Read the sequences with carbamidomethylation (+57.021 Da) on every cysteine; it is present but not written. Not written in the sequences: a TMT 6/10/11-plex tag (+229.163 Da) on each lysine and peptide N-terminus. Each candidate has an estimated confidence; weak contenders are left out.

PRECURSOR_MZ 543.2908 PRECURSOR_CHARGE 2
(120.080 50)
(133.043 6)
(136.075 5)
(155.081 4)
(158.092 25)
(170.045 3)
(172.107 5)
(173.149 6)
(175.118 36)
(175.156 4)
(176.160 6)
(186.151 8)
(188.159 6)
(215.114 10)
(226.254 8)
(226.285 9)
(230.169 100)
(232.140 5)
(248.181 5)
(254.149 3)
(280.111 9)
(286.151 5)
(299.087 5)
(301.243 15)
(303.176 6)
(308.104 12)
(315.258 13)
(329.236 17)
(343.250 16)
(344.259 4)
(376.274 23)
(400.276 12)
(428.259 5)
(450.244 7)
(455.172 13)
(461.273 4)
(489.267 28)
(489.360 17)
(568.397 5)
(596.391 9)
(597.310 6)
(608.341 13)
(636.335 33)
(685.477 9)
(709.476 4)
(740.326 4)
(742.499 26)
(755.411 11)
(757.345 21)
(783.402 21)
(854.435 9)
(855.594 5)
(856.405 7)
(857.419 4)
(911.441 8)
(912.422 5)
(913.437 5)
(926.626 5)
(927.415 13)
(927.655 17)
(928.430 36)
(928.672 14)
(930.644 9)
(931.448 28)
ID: VCFFAGR, 99%
Formula: C47[13C]4H77N12[15N]O11S; Calculated monoisotopic mass: 1084.5691 Da; Matched intensity: 53%; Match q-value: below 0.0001; Protein's organism: Homo sapiens; Order taken from the database: none
Ions assigned: [(120.080, "imm F"), (133.043, "imm C(cam)"), (158.092, "y1-NH3"), (175.118, "y1"), (215.114, "y2-NH3"), (230.169, "intact tag"), (232.140, "y2"), (286.151, "y3-NH3"), (301.243, "a1"), (303.176, "y3"), (329.236, "b1"), (450.244, "y4"), (455.172, "int. CFF"), (461.273, "a2"), (489.267, "b2"), (597.310, "y5"), (608.341, "a3"), (636.335, "b3"), (755.411, "a4"), (757.345, "y6"), (783.402, "b4"), (854.435, "b5")]

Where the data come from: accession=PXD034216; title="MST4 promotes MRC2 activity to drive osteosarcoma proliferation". Taxonomy: Homo sapiens. Sample conditions: strain: SaOS-2; material: osteosarcoma cells; tmt mix: MST4 overexpression and empty vector control, three replicates each. Cleaved with trypsin. Tandem mass spectra were obtained on Orbitrap Fusion by means of HCD fragmentation.